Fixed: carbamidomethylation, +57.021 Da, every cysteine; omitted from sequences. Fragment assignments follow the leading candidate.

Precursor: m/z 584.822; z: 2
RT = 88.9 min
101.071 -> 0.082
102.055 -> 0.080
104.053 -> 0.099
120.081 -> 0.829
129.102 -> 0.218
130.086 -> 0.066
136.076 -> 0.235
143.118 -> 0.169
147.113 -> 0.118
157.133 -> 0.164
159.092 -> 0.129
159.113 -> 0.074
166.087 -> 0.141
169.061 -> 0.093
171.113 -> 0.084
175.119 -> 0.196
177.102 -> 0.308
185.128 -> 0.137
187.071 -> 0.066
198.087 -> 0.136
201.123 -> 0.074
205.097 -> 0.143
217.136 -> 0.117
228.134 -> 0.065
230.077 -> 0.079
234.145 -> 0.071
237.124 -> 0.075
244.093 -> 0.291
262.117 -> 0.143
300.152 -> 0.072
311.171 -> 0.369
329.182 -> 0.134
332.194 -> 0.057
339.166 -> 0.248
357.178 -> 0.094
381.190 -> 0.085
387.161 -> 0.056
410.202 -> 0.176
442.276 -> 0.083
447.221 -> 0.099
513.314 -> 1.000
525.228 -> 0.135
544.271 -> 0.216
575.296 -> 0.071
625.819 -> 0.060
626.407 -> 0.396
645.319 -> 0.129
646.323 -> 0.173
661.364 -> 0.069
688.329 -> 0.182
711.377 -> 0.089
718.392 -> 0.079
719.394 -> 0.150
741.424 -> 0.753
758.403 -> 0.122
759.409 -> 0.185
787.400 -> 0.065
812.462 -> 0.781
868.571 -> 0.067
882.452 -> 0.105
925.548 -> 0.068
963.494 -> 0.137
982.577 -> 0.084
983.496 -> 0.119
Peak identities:
175.119 → y1 +R
513.314 → y5
741.424 → y7 +DL
812.462 → y8 +A
925.548 → y9 +L
187.071 → b2 +EG
244.093 → b3 +G
357.178 → b4 +L
169.061 → b2-H2O
339.166 → b4-H2O
410.202 → b5-H2O
525.228 → b6-H2O
102.055 → a1
329.182 → a4
228.134 → internal GGL
Matches:
#1 EGGLADLPGALR: very high
Modifications: none | Molecular formula: C50H85N15O17 | Monoisotopic mass: 1167.6248 Da | Backbone bonds with an ion: 6 of 11 | Residues the ladder does not order: E1-G2, D6-L7, P8-L11

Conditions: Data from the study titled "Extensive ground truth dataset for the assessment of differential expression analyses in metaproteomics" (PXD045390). Protease for the digest: trypsin. Instrument: Orbitrap Exploris 480; fragmentation: HCD.